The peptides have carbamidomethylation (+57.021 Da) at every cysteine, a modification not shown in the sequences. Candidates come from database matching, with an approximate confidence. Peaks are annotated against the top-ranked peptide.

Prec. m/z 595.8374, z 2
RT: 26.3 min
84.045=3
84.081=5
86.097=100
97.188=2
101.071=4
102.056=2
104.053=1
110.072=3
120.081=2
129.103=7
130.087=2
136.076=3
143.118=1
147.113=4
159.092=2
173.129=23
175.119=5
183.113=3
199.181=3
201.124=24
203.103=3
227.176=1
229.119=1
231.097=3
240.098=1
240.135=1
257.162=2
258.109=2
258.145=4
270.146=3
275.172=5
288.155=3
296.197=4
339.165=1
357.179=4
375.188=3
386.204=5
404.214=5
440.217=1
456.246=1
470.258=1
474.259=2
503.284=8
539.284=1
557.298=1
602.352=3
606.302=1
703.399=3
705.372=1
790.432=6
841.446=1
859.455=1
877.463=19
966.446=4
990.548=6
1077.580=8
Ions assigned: 147.11 [y1], 275.17 [y2], 404.21 [y3], 503.28 [y4], 602.35 [y5], 703.40 [y6], 790.43 [y7], 877.46 [y8], 990.55 [y9], 1077.58 [y10], 201.12 [b2], 129.10 [y1-18], 130.09 [y1-17], 257.16 [y2-18], 258.15 [y2-17], 386.20 [y3-18], 859.46 [y8-18], 183.11 [b2-18], 296.20 [b3-18], 470.26 [b5-18], 173.13 [a2], 229.12 [internal-VE], 240.10 [internal-EQ-18], 258.11 [internal-EQ], 270.15 [internal-SIS-18], 288.16 [internal-SIS], 339.17 [internal-VEQ-18], 357.18 [internal-VEQ], 375.19 [internal-SISS], 456.25 [internal-VVEQ], 84.05 [imm(E-18)], 84.08 [imm(K-17)], 86.10 [imm(L/I)], 101.07 [imm(Q)], 102.06 [imm(E)]
Call: ISISSTVVEQK
Match confidence: confident, 99%
Error: +4.1 ppm; Explained intensity: 87%; Bond coverage: 10 of 10; Source protein: Apolipophorins (Q9U943); Neutral mass: 1189.660 Da

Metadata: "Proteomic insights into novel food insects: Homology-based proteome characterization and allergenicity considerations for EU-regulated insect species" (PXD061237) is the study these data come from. Six edible insect species were profiled by nanoflow LC-MS/MS to build homology-based protein databases and detect allergens. The design compares species rather than treatments. Sample details: material: dried whole insect powder. The digestion used trypsin. The spectra were recorded on Q Exactive HF.